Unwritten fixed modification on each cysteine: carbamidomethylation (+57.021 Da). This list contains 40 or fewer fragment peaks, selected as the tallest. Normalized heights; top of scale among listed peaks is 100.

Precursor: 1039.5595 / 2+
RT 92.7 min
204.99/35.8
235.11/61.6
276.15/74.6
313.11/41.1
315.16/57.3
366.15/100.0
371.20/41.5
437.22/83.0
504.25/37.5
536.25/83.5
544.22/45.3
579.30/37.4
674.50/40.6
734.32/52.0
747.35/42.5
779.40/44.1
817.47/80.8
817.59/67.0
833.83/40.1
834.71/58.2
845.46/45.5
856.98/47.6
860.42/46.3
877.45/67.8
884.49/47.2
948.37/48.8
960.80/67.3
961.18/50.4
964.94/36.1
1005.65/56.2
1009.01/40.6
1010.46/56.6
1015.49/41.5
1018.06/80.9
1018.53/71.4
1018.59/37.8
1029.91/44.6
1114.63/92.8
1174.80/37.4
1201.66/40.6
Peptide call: YAMVAGK(carb)LSPTVSIIDIEK (tentative, 40%); alternatively none of these (tentative, 60%)
Observed mass: 2077.104 Da
Peak identities:
- 235.11: b2
- 276.15: y2
- 366.15: b3
- 536.25: b5
- 747.35: b7-NH3
- 779.40: b15-NH3++
- 817.47: y7
- 845.46: b16++
- 856.98: y16++
- 860.42: b8-NH3
- 877.45: b8
- 1114.63: y10
- 1201.66: y11

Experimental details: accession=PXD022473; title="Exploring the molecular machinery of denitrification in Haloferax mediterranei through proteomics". Sampled organism(s): Haloferax mediterranei ATCC 33500. Membrane pellet solubilised with Triton X-100, enriched by DEAE-Sepharose then Q-Sepharose; TCA precipitation, reduction, alkylation, trypsin in-solution digestion, C18 desalting; Agilent 1290 LC with AdvanceBio peptide mapping column, 6550 QTOF, positive ESI, Auto MS/MS top 20. Recorded for this sample: strain: R-4 (ATCC 33500); material: membrane fraction (detergent micelles); genotype: wild type; treatment: anaerobic with 50 mM nitrate (denitrifying); time: 6 days anaerobic incubation; medium: 20% salt water with 0.5% yeast extract; extract: Triton X-100 solubilised membrane proteins; method: reversed-phase peptide LC, positive ESI QTOF, Auto MS/MS. Digested with trypsin. The peptide ions were fragmented by CID.